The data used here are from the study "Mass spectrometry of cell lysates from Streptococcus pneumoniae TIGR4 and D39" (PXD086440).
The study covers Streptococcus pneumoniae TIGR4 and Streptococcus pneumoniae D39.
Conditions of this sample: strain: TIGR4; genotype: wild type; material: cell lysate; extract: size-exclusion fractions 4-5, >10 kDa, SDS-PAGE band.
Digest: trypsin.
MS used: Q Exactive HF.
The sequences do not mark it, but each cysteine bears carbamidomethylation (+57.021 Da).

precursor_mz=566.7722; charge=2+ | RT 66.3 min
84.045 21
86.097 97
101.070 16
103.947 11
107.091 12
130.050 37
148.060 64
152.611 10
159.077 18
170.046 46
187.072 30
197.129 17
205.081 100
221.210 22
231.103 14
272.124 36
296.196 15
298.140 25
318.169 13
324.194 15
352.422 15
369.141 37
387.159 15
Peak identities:
148.060,y1
205.081,y2
318.169,y3
130.050,y1-H2O
187.072,y2-H2O
369.141,b3-H2O
84.045,imm E-H2O
86.097,imm L/I
101.070,imm Q
ID: EEQLDSLIGE [fairly high]
Modified residues: none
Theoretical neutral mass: 1131.5295 Da
Error: +0.3 ppm
Share of listed intensity explained: 61%
Bond coverage: 3 of 9
Residues the ladder does not order: E1-L7